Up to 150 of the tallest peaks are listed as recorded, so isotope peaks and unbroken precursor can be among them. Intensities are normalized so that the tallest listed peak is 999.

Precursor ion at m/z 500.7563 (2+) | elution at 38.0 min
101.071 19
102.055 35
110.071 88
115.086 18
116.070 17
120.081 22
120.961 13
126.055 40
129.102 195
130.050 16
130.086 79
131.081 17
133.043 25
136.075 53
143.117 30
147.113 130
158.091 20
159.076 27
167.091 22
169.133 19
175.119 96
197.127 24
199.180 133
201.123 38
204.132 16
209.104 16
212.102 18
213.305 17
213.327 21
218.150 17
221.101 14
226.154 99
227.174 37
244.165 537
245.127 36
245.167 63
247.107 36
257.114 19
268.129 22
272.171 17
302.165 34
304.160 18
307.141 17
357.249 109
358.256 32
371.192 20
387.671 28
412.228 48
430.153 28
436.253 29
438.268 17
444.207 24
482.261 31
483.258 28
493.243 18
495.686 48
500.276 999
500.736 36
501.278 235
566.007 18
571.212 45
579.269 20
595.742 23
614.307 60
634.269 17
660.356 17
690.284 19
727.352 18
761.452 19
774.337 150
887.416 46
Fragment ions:
* 110.07 = immonium H
* 129.10 = y(1)-H2O
* 130.09 = y(1)-NH3
* 133.04 = immonium C(cam)
* 147.11 = y(1)
* 199.18 = a(2)
* 204.13 = y(2)
* 227.17 = b(2)
* 387.67 = y(7)++
* 412.23 = y(4)
* 444.21 = y(8)++
* 614.31 = y(6)
* 774.34 = y(7)
* 887.42 = y(8)
Peptide: ILC(cam)AMHAGK
ID confidence: secure
Modified residues: carbamidomethylation on C3; Chemical formula: C42H73N13O11S2; Theoretical neutral mass: 999.4994 Da; Precursor error: -1.3 ppm; Explained intensity: 24%; Bond coverage: 6 of 8; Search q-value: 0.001; Species: Mus musculus; Order not shown by the fragments: A4-M5, H6-A7

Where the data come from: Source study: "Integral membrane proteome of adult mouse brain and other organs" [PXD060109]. The sample was obtained from Mus musculus. Digestion enzyme: trypsin.